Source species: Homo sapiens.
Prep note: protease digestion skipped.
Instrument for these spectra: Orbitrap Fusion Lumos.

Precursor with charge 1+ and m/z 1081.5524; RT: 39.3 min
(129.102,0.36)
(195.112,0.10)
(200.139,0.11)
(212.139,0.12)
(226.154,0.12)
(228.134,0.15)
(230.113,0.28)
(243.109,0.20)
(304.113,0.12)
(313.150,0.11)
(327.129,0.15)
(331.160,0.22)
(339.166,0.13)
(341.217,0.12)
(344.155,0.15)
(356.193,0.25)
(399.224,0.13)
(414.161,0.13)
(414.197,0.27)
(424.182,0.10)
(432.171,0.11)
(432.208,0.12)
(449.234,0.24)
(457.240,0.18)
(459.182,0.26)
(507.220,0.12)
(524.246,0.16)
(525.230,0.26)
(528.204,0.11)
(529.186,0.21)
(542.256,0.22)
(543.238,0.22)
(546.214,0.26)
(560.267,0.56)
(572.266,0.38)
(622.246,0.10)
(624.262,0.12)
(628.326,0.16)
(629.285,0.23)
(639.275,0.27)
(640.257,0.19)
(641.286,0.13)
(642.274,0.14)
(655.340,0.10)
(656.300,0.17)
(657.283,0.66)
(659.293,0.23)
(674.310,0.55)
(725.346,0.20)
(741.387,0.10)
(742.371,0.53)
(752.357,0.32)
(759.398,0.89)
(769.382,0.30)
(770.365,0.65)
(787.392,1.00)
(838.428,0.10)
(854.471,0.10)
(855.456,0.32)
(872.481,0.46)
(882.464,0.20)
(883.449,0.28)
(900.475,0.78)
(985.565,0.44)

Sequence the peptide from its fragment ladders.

Precursor at m/z 1081.5524 and 1+, hence neutral mass 1080.545 Da.

b-ion ladder, read starting at the N-terminus, from a single proton (1.007):
b? 331.160: +330.153 = a stretch that the mass alone does not identify
b? 432.208: +101.048 = T
b? 560.267: +128.059 = Q
b? 674.310: +114.043 = N
b? 787.392: +113.082 = L/I
b? 900.475: +113.083 = L/I
Delta mass, final b ion to full peptide (MH+ minus water): 163.07 = Y

These steps get as far as (330.153 Da)TQNLLY, leaving the gaps open. L is written for L/I.

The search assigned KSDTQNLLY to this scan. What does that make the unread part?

The gap of 330.153 is KSD, calculated 330.154.
Peptide mass: 1080.545 Da (calculated).

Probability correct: 0.99
Peak identities: 304.113 = internal SDT, 331.160 = b3+, 341.217 = internal NLL, 344.155 = internal TQN, 356.193 = internal QNL, 414.197 = b4-H2O+, 432.171 = internal SDTQ, 432.208 = b4+, 457.240 = internal TQNL, 459.182 = internal DTQN, 542.256 = b5-H2O+, 543.238 = b5-NH3+, 560.267 = b5+, 656.300 = b6-H2O+, 657.283 = b6-NH3+, 674.310 = b6+, 759.398 = a7+, 769.382 = b7-H2O+, 770.365 = b7-NH3+, 787.392 = b7+, 872.481 = a8+, 882.464 = b8-H2O+, 883.449 = b8-NH3+, 900.475 = b8+